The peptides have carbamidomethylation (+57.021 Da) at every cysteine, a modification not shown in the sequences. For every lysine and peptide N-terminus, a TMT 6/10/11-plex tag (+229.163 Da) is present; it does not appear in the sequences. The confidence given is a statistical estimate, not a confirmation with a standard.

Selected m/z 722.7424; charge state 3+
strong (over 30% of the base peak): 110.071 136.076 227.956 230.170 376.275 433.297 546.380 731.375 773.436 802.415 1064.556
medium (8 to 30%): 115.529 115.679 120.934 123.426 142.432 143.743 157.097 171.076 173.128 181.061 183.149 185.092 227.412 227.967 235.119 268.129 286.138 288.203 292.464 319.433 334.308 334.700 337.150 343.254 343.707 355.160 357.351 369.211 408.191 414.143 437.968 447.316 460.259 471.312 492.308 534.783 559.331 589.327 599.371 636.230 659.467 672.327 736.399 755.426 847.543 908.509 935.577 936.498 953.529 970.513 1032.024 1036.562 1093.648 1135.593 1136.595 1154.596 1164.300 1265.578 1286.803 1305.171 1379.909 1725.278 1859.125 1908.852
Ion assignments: Y immonium (136.076), cleaved tag (230.170), PST-H2O internal (268.129), PST internal (286.138), b1 (343.254), y1 (376.275), y2 (433.297), b2 (471.312), y3 (546.380), b3 (599.371), y4 (659.467), b5-H2O (755.426), b5 (773.436), y6 (847.543), a6 (908.509), b6 (936.498), a7 (1036.562), b7 (1064.556), b8 (1135.593), b8 iso1 (1136.595)
Best candidate: IQQSSYQAPSTSILGK 99%
Formula: C90[13C]8H162N22[15N]2O30
Calculated monoisotopic mass: 2165.2098 Da
Backbone bonds with an ion: 12 of 15
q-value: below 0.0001
Protein's organism: Drosophila melanogaster
Residues whose order the peaks leave open: P9-S10, T11-S12

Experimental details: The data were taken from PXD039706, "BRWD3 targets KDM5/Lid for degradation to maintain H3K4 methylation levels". Sample origin: Drosophila melanogaster. The proteins were cleaved with trypsin. Measured on Orbitrap Fusion (HCD).